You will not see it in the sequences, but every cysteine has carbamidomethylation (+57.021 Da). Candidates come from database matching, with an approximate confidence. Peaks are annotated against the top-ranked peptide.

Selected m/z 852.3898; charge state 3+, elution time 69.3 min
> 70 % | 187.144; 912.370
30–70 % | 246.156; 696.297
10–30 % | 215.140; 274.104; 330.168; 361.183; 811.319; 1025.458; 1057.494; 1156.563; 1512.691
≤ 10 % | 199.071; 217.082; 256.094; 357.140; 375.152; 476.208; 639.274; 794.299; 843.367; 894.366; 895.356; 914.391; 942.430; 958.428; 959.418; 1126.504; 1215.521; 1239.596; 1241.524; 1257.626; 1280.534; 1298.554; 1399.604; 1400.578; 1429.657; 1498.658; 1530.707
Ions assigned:
| m/z | ion |
|---|---|
| 246.16 | y2 |
| 361.18 | y3 |
| 476.21 | y4 |
| 639.27 | y5 |
| 696.30 | y6 |
| 811.32 | y7 |
| 912.37 | y8 |
| 1025.46 | y9 |
| 1126.50 | y10 |
| 1241.52 | y11 |
| 1298.55 | y12 |
| 1399.60 | y13 |
| 1498.66 | y14 |
| 215.14 | b2 |
| 330.17 | b3 |
| 958.43 | b9 |
| 1057.49 | b10 |
| 1156.56 | b11 |
| 1257.63 | b12 |
| 1429.66 | b14 |
| 1530.71 | b15 |
| 794.30 | y7-NH3 |
| 894.37 | y8-H2O |
| 895.36 | y8-NH3 |
| 1280.53 | y12-H2O |
| 1239.60 | b12-H2O |
| 1512.69 | b15-H2O |
| 187.14 | a2 |
| 199.07 | DT-H2O internal |
| 217.08 | DT internal |
| 256.09 | TGD-H2O internal |
| 274.10 | TGD internal |
| 375.15 | TGDT internal |
ID: TLDATFDHGVVTGDTITDGYDDAR
Confidence: high
Calculated monoisotopic mass: 2554.1460 Da | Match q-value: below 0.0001 | Residues the ladder does not order: T1-L2, A4-G9, A23-R24

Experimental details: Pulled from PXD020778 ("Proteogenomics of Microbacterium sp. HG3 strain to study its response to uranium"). Organism(s): Microbacterium sp. Sample conditions: strain: HG3. Protein cleavage by trypsin. Acquired on Q Exactive HF.